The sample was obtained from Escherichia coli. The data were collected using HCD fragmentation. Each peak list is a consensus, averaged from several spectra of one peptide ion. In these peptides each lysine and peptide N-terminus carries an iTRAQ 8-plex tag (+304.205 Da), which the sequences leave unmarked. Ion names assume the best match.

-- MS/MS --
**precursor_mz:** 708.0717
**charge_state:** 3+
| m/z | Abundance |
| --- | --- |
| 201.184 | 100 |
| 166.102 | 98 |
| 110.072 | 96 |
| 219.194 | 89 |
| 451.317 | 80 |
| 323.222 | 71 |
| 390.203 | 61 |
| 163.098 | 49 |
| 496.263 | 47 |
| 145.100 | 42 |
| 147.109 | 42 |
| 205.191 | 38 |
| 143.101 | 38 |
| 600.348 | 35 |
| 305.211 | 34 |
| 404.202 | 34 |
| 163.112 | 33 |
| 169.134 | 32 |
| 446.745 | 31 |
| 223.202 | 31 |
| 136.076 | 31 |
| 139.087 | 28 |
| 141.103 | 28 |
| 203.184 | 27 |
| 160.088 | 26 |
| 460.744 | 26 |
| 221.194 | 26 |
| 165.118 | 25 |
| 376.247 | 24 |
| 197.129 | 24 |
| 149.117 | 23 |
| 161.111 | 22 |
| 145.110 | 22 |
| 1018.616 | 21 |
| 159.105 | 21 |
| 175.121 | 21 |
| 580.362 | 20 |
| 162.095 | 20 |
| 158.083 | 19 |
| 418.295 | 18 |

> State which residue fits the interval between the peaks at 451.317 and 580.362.
A gap of 129.045 fits glutamate (E), residue mass 129.043.

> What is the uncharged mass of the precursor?
2121.193 Da, calculated as (m/z − 1.00728) × 3.

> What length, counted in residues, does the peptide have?
Its length is 13 residues.

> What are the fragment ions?
y1+ 451.32; y2+ 580.36; y6+ 1018.62; b4++ 404.20; b5++ 460.74; b6++ 496.26; immonium H 110.07; immonium Y 136.08; intact tag 305.21

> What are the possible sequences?
YSDHIALPVEIEK (99%)

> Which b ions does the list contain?
b4, b5 and b6.

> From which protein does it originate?
Chaperone protein HtpG (htpG, P0A6Z3), residues 200 to 212.

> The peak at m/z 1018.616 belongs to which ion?
Identity of m/z 1018.616: y6+ - the last 6 residues (PVEIEK), charge 1+.

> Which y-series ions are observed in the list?
y1, y2 and y6.